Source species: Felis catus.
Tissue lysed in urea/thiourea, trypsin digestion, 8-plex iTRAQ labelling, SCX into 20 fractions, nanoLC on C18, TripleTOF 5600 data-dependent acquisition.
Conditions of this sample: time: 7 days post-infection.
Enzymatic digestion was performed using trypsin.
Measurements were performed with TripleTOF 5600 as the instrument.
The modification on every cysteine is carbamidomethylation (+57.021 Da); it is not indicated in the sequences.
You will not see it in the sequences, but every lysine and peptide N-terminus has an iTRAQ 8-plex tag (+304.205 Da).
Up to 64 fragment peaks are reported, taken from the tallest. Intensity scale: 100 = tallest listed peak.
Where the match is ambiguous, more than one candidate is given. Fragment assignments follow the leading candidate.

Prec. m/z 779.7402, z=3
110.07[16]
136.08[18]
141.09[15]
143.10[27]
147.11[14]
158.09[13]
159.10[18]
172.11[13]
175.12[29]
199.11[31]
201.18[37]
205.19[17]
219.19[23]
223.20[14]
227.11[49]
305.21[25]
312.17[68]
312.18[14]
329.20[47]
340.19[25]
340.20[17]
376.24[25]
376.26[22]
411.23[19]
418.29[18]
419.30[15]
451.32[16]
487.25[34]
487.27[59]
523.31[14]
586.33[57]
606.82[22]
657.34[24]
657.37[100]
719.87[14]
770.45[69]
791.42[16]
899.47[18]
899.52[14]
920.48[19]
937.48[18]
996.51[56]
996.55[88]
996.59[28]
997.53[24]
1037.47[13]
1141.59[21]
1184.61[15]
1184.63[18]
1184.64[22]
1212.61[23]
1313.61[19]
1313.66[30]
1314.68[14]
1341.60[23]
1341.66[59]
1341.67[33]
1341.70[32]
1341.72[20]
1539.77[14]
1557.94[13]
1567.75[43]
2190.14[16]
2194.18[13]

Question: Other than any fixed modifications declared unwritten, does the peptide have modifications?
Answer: No modifications to list.

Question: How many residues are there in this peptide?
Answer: Length: 19 residues.

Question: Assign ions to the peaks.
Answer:
y1-17: 158.09
y1: 175.12
y3-17: 312.17
y3: 329.20
int PEL: 340.19
b1: 376.26
y5: 487.27
b2: 523.31
y6: 586.33
b8(2+): 606.82
y7: 657.37
b10(2+): 719.87
y8: 770.45
b5-17: 920.48
b16-17(2+): 996.51
y10: 996.55
b7: 1141.59
a8: 1184.64
b8: 1212.61
b9: 1341.67
a11: 1539.77
b11: 1567.75

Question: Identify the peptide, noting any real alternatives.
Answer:
#1 AFREEFGAEPELAVSAPGR, near certain, 99%

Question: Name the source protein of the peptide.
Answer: Galactokinase 1 (GALK1, A0ABI8ADP9), residues 172 to 190.

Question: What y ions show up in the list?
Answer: y1, y3, y5, y6, y7, y8 and y10.

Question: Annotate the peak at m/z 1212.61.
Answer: For m/z 1212.61, the assignment is b8: the first 8 residues (AFREEFGA), charge 1+.

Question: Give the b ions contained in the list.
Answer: b1, b2, b7, b8, b9, b10 and b11.